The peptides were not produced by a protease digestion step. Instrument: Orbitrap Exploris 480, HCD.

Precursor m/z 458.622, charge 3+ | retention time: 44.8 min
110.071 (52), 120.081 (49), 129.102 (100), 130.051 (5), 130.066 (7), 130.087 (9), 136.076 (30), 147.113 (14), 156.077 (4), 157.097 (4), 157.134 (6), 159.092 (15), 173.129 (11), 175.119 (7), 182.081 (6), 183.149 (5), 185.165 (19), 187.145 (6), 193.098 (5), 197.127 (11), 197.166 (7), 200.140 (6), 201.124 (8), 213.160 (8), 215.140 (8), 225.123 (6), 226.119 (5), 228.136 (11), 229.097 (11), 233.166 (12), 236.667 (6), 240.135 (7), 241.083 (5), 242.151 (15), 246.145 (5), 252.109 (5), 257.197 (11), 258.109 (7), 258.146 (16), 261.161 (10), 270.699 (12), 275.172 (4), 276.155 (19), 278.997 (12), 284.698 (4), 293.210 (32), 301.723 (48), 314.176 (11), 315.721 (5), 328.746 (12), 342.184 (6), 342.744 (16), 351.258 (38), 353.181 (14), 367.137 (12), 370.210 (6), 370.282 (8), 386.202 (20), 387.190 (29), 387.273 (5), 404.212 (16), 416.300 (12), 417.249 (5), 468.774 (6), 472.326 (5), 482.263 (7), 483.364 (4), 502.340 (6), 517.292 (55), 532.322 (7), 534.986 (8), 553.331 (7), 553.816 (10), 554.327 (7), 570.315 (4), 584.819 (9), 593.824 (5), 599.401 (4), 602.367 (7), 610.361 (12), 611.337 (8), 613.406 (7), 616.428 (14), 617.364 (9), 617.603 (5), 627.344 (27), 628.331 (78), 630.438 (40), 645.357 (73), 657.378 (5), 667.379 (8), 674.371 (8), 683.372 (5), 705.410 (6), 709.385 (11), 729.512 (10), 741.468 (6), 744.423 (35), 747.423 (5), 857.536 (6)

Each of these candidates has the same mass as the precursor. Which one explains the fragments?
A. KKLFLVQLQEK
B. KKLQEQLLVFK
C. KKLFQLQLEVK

(A)
Looking at matched b and y ions, we get 11 for A, 5 for B and 4 for C.

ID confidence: firm, 99%
What each peak is: 120.081 [imm(F)] | 129.102 [b2^2] | 130.066 [y2-NH3^2] | 130.087 [y1-NH3] | 147.113 [y1] | 185.165 [int. LV-CO] | 200.140 [int. VQ-CO] | 213.160 [int. LV] | 228.136 [int. VQ] | 233.166 [int. LF-CO] | 242.151 [int. QL] | 257.197 [b2] | 258.109 [int. QE] | 258.146 [y2-H2O] | 261.161 [int. LF] | 276.155 [y2] | 314.176 [y5-H2O^2] | 315.721 [b5^2] | 370.210 [int. QLQ] | 370.282 [b3] | 386.202 [y3-H2O] | 387.190 [y3-NH3] | 404.212 [y3] | 502.340 [int. KLFL] | 517.292 [y4] | 613.406 [b5-NH3] | 627.344 [y5-H2O] | 628.331 [y5-NH3] | 630.438 [b5] | 645.357 [y5] | 744.423 [y6]